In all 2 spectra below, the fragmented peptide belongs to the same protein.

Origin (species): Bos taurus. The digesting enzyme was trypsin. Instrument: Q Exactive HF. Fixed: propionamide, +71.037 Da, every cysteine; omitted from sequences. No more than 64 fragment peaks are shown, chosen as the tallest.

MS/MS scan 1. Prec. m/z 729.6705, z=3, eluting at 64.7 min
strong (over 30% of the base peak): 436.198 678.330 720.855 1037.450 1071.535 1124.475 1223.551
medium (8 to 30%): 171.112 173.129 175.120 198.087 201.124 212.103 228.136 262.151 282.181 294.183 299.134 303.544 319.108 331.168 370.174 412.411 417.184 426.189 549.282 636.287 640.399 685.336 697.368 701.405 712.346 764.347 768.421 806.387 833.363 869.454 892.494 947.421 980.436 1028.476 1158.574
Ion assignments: y1 +R at 175.120, y2 +S at 262.151, y3 +C at 436.198, y4 +I at 549.282, y5 +E at 678.330, y6 +Q at 806.387, y7 +C at 980.436, y8 +G at 1037.450, y9 +S at 1124.475, y10 +V at 1223.551, y12^2 +SI at 712.346, b6 at 636.287, b7 +Q at 764.347, y18-H2O^2 at 1028.476, b8-H2O at 833.363, b9-NH3 at 947.421, internal SI-CO at 173.129, internal SI at 201.124, internal CGS at 319.108, internal EIC at 417.184
Proposed peptides:
1. LCGSGFQSIVSGCQEICSR: secure, 99%

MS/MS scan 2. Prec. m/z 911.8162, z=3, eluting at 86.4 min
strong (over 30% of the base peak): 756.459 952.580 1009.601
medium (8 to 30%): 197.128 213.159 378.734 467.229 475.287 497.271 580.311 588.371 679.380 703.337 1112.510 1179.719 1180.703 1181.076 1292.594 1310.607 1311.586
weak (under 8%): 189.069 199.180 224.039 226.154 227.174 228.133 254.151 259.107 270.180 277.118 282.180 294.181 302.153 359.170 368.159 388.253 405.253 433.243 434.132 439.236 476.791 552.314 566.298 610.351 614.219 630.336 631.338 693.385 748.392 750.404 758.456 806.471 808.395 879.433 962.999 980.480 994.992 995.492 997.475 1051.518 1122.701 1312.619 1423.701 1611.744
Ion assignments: y4 at 388.253, y5 +S at 475.287, y6 +I at 588.371, y8 +PA at 756.459, y8^2 at 378.734, y10 +PV at 952.580, y10^2 at 476.791, y11 +G at 1009.601, y13 +GI at 1179.719, b2 +IV at 213.159, b3 +G at 270.180, b4 +Y at 433.243, b5 +F at 580.311, b6 +V at 679.380, b9 +SGC at 997.475, b10 +D at 1112.510, b12 +PT at 1310.607, b13 +I at 1423.701, b15 +MG at 1611.744, b7-H2O at 748.392, b12-H2O at 1292.594, a5 at 552.314, internal MG at 189.069, internal PV at 197.128, internal GIG at 228.133, internal GPV at 254.151, internal PAI at 282.180, internal PVP at 294.181, internal IMG at 302.153, internal GYF at 368.159, internal SGCD at 434.132, internal VGYF at 467.229, internal PAISGA at 497.271
Proposed peptides:
1. IVGYFVSGCDPTIMGIGPVPAISGALK: secure, 99%

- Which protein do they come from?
  3-ketoacyl-CoA thiolase, mitochondrial (ACAA2, Q3T0R7).

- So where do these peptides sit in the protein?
  LCGSGFQSIVSGCQEICSR (91-109), IVGYFVSGCDPTIMGIGPVPAISGALK (279-305).

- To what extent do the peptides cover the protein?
  46 of its 397 residues (12%).